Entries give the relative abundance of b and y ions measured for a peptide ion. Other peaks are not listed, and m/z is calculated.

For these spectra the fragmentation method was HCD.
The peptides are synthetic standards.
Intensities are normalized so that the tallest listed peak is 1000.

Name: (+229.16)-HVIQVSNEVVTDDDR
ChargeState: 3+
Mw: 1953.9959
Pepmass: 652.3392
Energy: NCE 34
peakList:
  - {mz: 175.119, intensity: 547, label: "y1"}
  - {mz: 290.146, intensity: 377, label: "y2"}
  - {mz: 290.194, intensity: 76, label: "b3++"}
  - {mz: 354.224, intensity: 1000, label: "b4++"}
  - {mz: 367.229, intensity: 170, label: "b1"}
  - {mz: 403.758, intensity: 208, label: "b5++"}
  - {mz: 405.173, intensity: 226, label: "y3"}
  - {mz: 447.274, intensity: 170, label: "b6++"}
  - {mz: 466.298, intensity: 453, label: "b2"}
  - {mz: 520.200, intensity: 113, label: "y4"}
  - {mz: 568.817, intensity: 509, label: "b8++"}
  - {mz: 579.382, intensity: 660, label: "b3"}
  - {mz: 621.247, intensity: 604, label: "y5"}
  - {mz: 707.440, intensity: 528, label: "b4"}
  - {mz: 720.316, intensity: 906, label: "y6"}
  - {mz: 806.509, intensity: 170, label: "b5"}
  - {mz: 819.384, intensity: 396, label: "y7"}
  - {mz: 890.949, intensity: 302, label: "b14++"}
  - {mz: 893.541, intensity: 94, label: "b6"}
  - {mz: 948.427, intensity: 226, label: "y8"}
  - {mz: 1062.470, intensity: 151, label: "y9"}
  - {mz: 1149.502, intensity: 189, label: "y10"}

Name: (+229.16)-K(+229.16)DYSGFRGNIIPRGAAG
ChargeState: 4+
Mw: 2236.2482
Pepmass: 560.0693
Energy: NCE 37
peakList:
  - {mz: 147.076, intensity: 207, label: "y2"}
  - {mz: 264.648, intensity: 17, label: "y6++"}
  - {mz: 294.218, intensity: 190, label: "b1++"}
  - {mz: 351.731, intensity: 1000, label: "b2++"}
  - {mz: 431.236, intensity: 34, label: "y5"}
  - {mz: 433.263, intensity: 52, label: "b3++"}
  - {mz: 438.252, intensity: 138, label: "b7+++"}
  - {mz: 476.779, intensity: 103, label: "b4++"}
  - {mz: 495.273, intensity: 207, label: "b9+++"}
  - {mz: 505.290, intensity: 328, label: "b5++"}
  - {mz: 528.289, intensity: 983, label: "y6"}
  - {mz: 532.968, intensity: 276, label: "b10+++"}
  - {mz: 541.315, intensity: 86, label: "y11++"}
  - {mz: 570.663, intensity: 396, label: "b11+++"}
  - {mz: 578.824, intensity: 207, label: "b6++"}
  - {mz: 587.428, intensity: 34, label: "b1"}
  - {mz: 603.014, intensity: 69, label: "b12+++"}
  - {mz: 641.373, intensity: 362, label: "y7"}
  - {mz: 643.360, intensity: 69, label: "y13++"}
  - {mz: 685.385, intensity: 52, label: "b8++"}
  - {mz: 686.876, intensity: 138, label: "y14++"}
  - {mz: 742.407, intensity: 52, label: "b9++"}
  - {mz: 754.457, intensity: 121, label: "y8"}
  - {mz: 768.408, intensity: 517, label: "y15++"}
  - {mz: 798.949, intensity: 121, label: "b10++"}
  - {mz: 825.921, intensity: 103, label: "y16++"}
  - {mz: 855.491, intensity: 138, label: "b11++"}
  - {mz: 868.500, intensity: 52, label: "y9"}
  - {mz: 925.521, intensity: 224, label: "y10"}

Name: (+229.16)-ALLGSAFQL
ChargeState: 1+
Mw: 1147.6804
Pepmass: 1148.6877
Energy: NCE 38
peakList:
  - {mz: 260.160, intensity: 20, label: "y2"}
  - {mz: 301.207, intensity: 880, label: "b1"}
  - {mz: 414.291, intensity: 1000, label: "b2"}
  - {mz: 527.375, intensity: 440, label: "b3"}
  - {mz: 584.397, intensity: 410, label: "b4"}
  - {mz: 671.429, intensity: 520, label: "b5"}
  - {mz: 742.466, intensity: 280, label: "b6"}
  - {mz: 889.534, intensity: 110, label: "b7"}
  - {mz: 1017.593, intensity: 40, label: "b8"}

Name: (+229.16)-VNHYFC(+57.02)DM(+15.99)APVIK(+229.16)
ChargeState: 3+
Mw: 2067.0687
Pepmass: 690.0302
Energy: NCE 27
peakList:
  - {mz: 290.674, intensity: 40, label: "b3++"}
  - {mz: 343.244, intensity: 320, label: "y4++"}
  - {mz: 372.206, intensity: 100, label: "b4++"}
  - {mz: 376.276, intensity: 190, label: "y1"}
  - {mz: 378.763, intensity: 30, label: "y5++"}
  - {mz: 443.282, intensity: 20, label: "b2"}
  - {mz: 445.740, intensity: 80, label: "b5++"}
  - {mz: 489.360, intensity: 250, label: "y2"}
  - {mz: 525.755, intensity: 80, label: "b6++"}
  - {mz: 580.340, intensity: 120, label: "b3"}
  - {mz: 583.269, intensity: 400, label: "b7++"}
  - {mz: 588.428, intensity: 80, label: "y3"}
  - {mz: 589.809, intensity: 20, label: "y8++"}
  - {mz: 656.786, intensity: 680, label: "b8++"}
  - {mz: 663.343, intensity: 30, label: "y9++"}
  - {mz: 685.481, intensity: 1000, label: "y4"}
  - {mz: 692.305, intensity: 780, label: "b9++"}
  - {mz: 740.831, intensity: 10, label: "b10++"}
  - {mz: 743.404, intensity: 90, label: "b4"}
  - {mz: 756.518, intensity: 130, label: "y5"}
  - {mz: 790.365, intensity: 80, label: "b11++"}
  - {mz: 846.907, intensity: 20, label: "b12++"}
  - {mz: 890.472, intensity: 60, label: "b5"}
  - {mz: 903.553, intensity: 30, label: "y6"}
  - {mz: 1018.580, intensity: 30, label: "y7"}
  - {mz: 1050.503, intensity: 20, label: "b6"}
  - {mz: 1165.530, intensity: 20, label: "b7"}
  - {mz: 1178.611, intensity: 20, label: "y8"}
  - {mz: 1312.565, intensity: 10, label: "b8"}
  - {mz: 1383.602, intensity: 50, label: "b9"}

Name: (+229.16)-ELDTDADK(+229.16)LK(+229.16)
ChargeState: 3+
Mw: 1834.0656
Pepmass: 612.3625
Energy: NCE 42
peakList:
  - {mz: 359.213, intensity: 1000, label: "b1"}
  - {mz: 376.276, intensity: 800, label: "y1"}
  - {mz: 423.812, intensity: 900, label: "y3++"}
  - {mz: 472.297, intensity: 240, label: "b2"}
  - {mz: 481.326, intensity: 60, label: "y4++"}
  - {mz: 489.360, intensity: 300, label: "y2"}
  - {mz: 516.845, intensity: 470, label: "y5++"}
  - {mz: 574.358, intensity: 40, label: "y6++"}
  - {mz: 587.324, intensity: 610, label: "b3"}
  - {mz: 624.882, intensity: 150, label: "y7++"}
  - {mz: 673.864, intensity: 70, label: "b8++"}
  - {mz: 682.395, intensity: 50, label: "y8++"}
  - {mz: 688.371, intensity: 50, label: "b4"}
  - {mz: 730.406, intensity: 40, label: "b9++"}
  - {mz: 738.937, intensity: 80, label: "y9++"}
  - {mz: 803.398, intensity: 330, label: "b5"}
  - {mz: 846.618, intensity: 30, label: "y3"}
  - {mz: 874.436, intensity: 40, label: "b6"}
  - {mz: 961.645, intensity: 10, label: "y4"}
  - {mz: 989.462, intensity: 240, label: "b7"}
  - {mz: 1032.682, intensity: 20, label: "y5"}

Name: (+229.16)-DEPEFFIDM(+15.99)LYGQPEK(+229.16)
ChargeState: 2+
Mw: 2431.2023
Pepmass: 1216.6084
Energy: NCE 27
peakList:
  - {mz: 345.197, intensity: 220, label: "b1"}
  - {mz: 376.276, intensity: 310, label: "y1"}
  - {mz: 474.240, intensity: 550, label: "b2"}
  - {mz: 505.318, intensity: 20, label: "y2"}
  - {mz: 602.371, intensity: 1000, label: "y3"}
  - {mz: 700.335, intensity: 140, label: "b4"}
  - {mz: 730.430, intensity: 90, label: "y4"}
  - {mz: 787.451, intensity: 260, label: "y5"}
  - {mz: 847.404, intensity: 140, label: "b5"}
  - {mz: 950.514, intensity: 140, label: "y6"}
  - {mz: 979.992, intensity: 30, label: "y14++"}
  - {mz: 994.472, intensity: 110, label: "b6"}
  - {mz: 1063.599, intensity: 50, label: "y7"}
  - {mz: 1107.556, intensity: 170, label: "b7"}
  - {mz: 1210.634, intensity: 170, label: "y8"}
  - {mz: 1222.583, intensity: 240, label: "b8"}
  - {mz: 1325.661, intensity: 70, label: "y9"}
  - {mz: 1369.618, intensity: 20, label: "b9"}
  - {mz: 1438.745, intensity: 30, label: "y10"}
  - {mz: 1482.702, intensity: 20, label: "b10"}
  - {mz: 1585.813, intensity: 20, label: "y11"}
  - {mz: 1645.766, intensity: 20, label: "b11"}
  - {mz: 1830.846, intensity: 40, label: "b13"}

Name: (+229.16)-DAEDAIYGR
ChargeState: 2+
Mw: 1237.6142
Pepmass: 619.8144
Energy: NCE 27
peakList:
  - {mz: 175.119, intensity: 170, label: "y1"}
  - {mz: 232.140, intensity: 50, label: "y2"}
  - {mz: 345.197, intensity: 200, label: "b1"}
  - {mz: 395.204, intensity: 50, label: "y3"}
  - {mz: 416.234, intensity: 50, label: "b2"}
  - {mz: 508.288, intensity: 30, label: "y4"}
  - {mz: 545.277, intensity: 120, label: "b3"}
  - {mz: 579.325, intensity: 1000, label: "y5"}
  - {mz: 660.304, intensity: 960, label: "b4"}
  - {mz: 694.352, intensity: 110, label: "y6"}
  - {mz: 731.341, intensity: 320, label: "b5"}
  - {mz: 823.394, intensity: 40, label: "y7"}
  - {mz: 844.425, intensity: 460, label: "b6"}
  - {mz: 894.432, intensity: 220, label: "y8"}
  - {mz: 1007.488, intensity: 160, label: "b7"}
  - {mz: 1064.510, intensity: 130, label: "b8"}

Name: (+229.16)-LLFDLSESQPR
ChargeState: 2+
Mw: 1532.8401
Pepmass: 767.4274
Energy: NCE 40
peakList:
  - {mz: 175.119, intensity: 770, label: "y1"}
  - {mz: 272.172, intensity: 380, label: "y2"}
  - {mz: 343.254, intensity: 1000, label: "b1"}
  - {mz: 400.230, intensity: 70, label: "y3"}
  - {mz: 456.338, intensity: 440, label: "b2"}
  - {mz: 487.262, intensity: 390, label: "y4"}
  - {mz: 603.407, intensity: 130, label: "b3"}
  - {mz: 703.337, intensity: 190, label: "y6"}
  - {mz: 718.434, intensity: 910, label: "b4"}
  - {mz: 816.421, intensity: 790, label: "y7"}
  - {mz: 831.518, intensity: 220, label: "b5"}
  - {mz: 918.550, intensity: 160, label: "b6"}
  - {mz: 931.448, intensity: 160, label: "y8"}
  - {mz: 1047.592, intensity: 110, label: "b7"}
  - {mz: 1078.516, intensity: 260, label: "y9"}
  - {mz: 1134.624, intensity: 120, label: "b8"}
  - {mz: 1191.600, intensity: 310, label: "y10"}
  - {mz: 1359.736, intensity: 120, label: "b10"}

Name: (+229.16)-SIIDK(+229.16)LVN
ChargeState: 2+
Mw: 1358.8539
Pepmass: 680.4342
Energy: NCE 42
peakList:
  - {mz: 133.061, intensity: 30, label: "y1"}
  - {mz: 317.202, intensity: 560, label: "b1"}
  - {mz: 430.286, intensity: 490, label: "b2"}
  - {mz: 508.331, intensity: 530, label: "b5++"}
  - {mz: 543.370, intensity: 290, label: "b3"}
  - {mz: 564.873, intensity: 520, label: "b6++"}
  - {mz: 614.407, intensity: 260, label: "b7++"}
  - {mz: 658.397, intensity: 1000, label: "b4"}
  - {mz: 702.471, intensity: 230, label: "y4"}
  - {mz: 817.498, intensity: 80, label: "y5"}
  - {mz: 930.582, intensity: 90, label: "y6"}
  - {mz: 1043.666, intensity: 40, label: "y7"}

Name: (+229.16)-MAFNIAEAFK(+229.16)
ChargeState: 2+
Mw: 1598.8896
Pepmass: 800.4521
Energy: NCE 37
peakList:
  - {mz: 361.211, intensity: 750, label: "b1"}
  - {mz: 376.276, intensity: 620, label: "y1"}
  - {mz: 432.248, intensity: 750, label: "b2"}
  - {mz: 523.344, intensity: 500, label: "y2"}
  - {mz: 579.316, intensity: 480, label: "b3"}
  - {mz: 594.381, intensity: 680, label: "y3"}
  - {mz: 693.359, intensity: 1000, label: "b4"}
  - {mz: 723.424, intensity: 430, label: "y4"}
  - {mz: 794.461, intensity: 830, label: "y5"}
  - {mz: 806.443, intensity: 560, label: "b5"}
  - {mz: 877.480, intensity: 420, label: "b6"}
  - {mz: 907.545, intensity: 260, label: "y6"}
  - {mz: 1006.523, intensity: 520, label: "b7"}
  - {mz: 1021.588, intensity: 320, label: "y7"}
  - {mz: 1077.560, intensity: 380, label: "b8"}
  - {mz: 1168.656, intensity: 280, label: "y8"}
  - {mz: 1224.628, intensity: 150, label: "b9"}
  - {mz: 1239.693, intensity: 320, label: "y9"}

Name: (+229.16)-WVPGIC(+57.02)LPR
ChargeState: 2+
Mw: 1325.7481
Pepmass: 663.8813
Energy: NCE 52
peakList:
  - {mz: 175.119, intensity: 370, label: "y1"}
  - {mz: 272.172, intensity: 390, label: "y2"}
  - {mz: 385.256, intensity: 80, label: "y3"}
  - {mz: 416.250, intensity: 1000, label: "b1"}
  - {mz: 515.318, intensity: 510, label: "b2"}
  - {mz: 545.286, intensity: 30, label: "y4"}
  - {mz: 612.371, intensity: 30, label: "b3"}
  - {mz: 658.370, intensity: 10, label: "y5"}
  - {mz: 669.392, intensity: 260, label: "b4"}
  - {mz: 715.392, intensity: 20, label: "y6"}
  - {mz: 782.476, intensity: 30, label: "b5"}
  - {mz: 812.445, intensity: 100, label: "y7"}
  - {mz: 911.513, intensity: 20, label: "y8"}

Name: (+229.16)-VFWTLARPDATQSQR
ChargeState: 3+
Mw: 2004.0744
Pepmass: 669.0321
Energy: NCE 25
peakList:
  - {mz: 175.119, intensity: 160, label: "y1"}
  - {mz: 329.239, intensity: 130, label: "b1"}
  - {mz: 390.210, intensity: 20, label: "y3"}
  - {mz: 451.720, intensity: 80, label: "y8++"}
  - {mz: 476.307, intensity: 50, label: "b2"}
  - {mz: 552.332, intensity: 370, label: "b7++"}
  - {mz: 619.316, intensity: 20, label: "y5"}
  - {mz: 621.831, intensity: 20, label: "y11++"}
  - {mz: 658.372, intensity: 1000, label: "b9++"}
  - {mz: 662.386, intensity: 40, label: "b3"}
  - {mz: 672.355, intensity: 40, label: "y12++"}
  - {mz: 690.353, intensity: 530, label: "y6"}
  - {mz: 693.890, intensity: 50, label: "b10++"}
  - {mz: 744.414, intensity: 80, label: "b11++"}
  - {mz: 763.434, intensity: 80, label: "b4"}
  - {mz: 765.395, intensity: 80, label: "y13++"}
  - {mz: 808.443, intensity: 120, label: "b12++"}
  - {mz: 838.929, intensity: 290, label: "y14++"}
  - {mz: 851.959, intensity: 110, label: "b13++"}
  - {mz: 876.518, intensity: 40, label: "b5"}
  - {mz: 902.433, intensity: 300, label: "y8"}
  - {mz: 915.989, intensity: 180, label: "b14++"}

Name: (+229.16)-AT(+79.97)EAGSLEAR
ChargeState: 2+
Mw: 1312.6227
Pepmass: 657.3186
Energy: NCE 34
peakList:
  - {mz: 175.119, intensity: 350, label: "y1"}
  - {mz: 246.156, intensity: 1000, label: "y2"}
  - {mz: 301.207, intensity: 250, label: "b1"}
  - {mz: 375.199, intensity: 40, label: "y3"}
  - {mz: 482.221, intensity: 140, label: "b2"}
  - {mz: 488.283, intensity: 30, label: "y4"}
  - {mz: 575.315, intensity: 40, label: "y5"}
  - {mz: 611.264, intensity: 80, label: "b3"}
  - {mz: 632.336, intensity: 150, label: "y6"}
  - {mz: 682.301, intensity: 70, label: "b4"}
  - {mz: 703.373, intensity: 240, label: "y7"}
  - {mz: 739.323, intensity: 30, label: "b5"}
  - {mz: 826.355, intensity: 40, label: "b6"}
  - {mz: 832.416, intensity: 500, label: "y8"}
  - {mz: 939.439, intensity: 20, label: "b7"}
  - {mz: 1068.481, intensity: 110, label: "b8"}
  - {mz: 1139.518, intensity: 20, label: "b9"}

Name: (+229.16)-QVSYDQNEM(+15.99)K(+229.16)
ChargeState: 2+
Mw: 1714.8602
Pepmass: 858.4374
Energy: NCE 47
peakList:
  - {mz: 358.229, intensity: 1000, label: "b1"}
  - {mz: 376.276, intensity: 190, label: "y1"}
  - {mz: 457.297, intensity: 320, label: "b2"}
  - {mz: 544.329, intensity: 250, label: "b3"}
  - {mz: 707.393, intensity: 50, label: "b4"}
  - {mz: 822.419, intensity: 240, label: "b5"}
  - {mz: 950.478, intensity: 40, label: "b6"}
  - {mz: 1064.521, intensity: 30, label: "b7"}
  - {mz: 1193.564, intensity: 10, label: "b8"}